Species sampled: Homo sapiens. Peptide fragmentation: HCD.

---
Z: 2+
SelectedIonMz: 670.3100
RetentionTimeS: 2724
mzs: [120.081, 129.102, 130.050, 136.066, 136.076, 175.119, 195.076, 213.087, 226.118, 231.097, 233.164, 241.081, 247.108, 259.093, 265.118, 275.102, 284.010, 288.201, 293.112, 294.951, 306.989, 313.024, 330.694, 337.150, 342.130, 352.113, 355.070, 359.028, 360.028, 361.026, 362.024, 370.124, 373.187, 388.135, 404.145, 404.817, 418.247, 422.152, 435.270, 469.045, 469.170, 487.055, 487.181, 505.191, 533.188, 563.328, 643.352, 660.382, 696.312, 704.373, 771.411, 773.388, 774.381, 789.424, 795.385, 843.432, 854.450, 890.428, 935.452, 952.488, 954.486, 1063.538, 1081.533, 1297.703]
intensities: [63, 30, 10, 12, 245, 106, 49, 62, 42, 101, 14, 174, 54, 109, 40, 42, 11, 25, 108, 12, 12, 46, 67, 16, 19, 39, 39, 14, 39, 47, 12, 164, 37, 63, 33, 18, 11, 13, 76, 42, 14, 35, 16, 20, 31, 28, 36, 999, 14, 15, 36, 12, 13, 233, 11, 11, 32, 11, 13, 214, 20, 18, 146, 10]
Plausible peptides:
* EEEYEPQFLR (confidence 0.99)
Formula: C60H86N14O21
Theoretical neutral mass: 1338.6092 Da
Precursor mass error: -2.8 ppm
Share of listed intensity explained: 79%
Cleavages seen: 8 of 9
Measured neutral mass: 1338.605 Da
Residues the ladder does not order: none
Ion assignments: {"120.081": "imm. F", "136.076": "imm. Y", "175.119": "y1", "226.118": "PQ internal", "231.097": "a2", "241.081": "b2-H2O", "259.093": "b2", "265.118": "EY-CO internal", "275.102": "EY-H2O internal", "288.201": "y2", "293.112": "EY internal", "330.694": "y5^2", "370.124": "b3-H2O", "373.187": "PQF internal", "388.135": "b3", "404.145": "EEY-H2O internal", "418.247": "y3-NH3", "422.152": "EEY internal", "435.270": "y3", "533.188": "b4-H2O", "563.328": "y4", "643.352": "y5-NH3", "660.382": "y5", "771.411": "y6-H2O", "789.424": "y6", "935.452": "y7-NH3", "952.488": "y7", "1081.533": "y8"}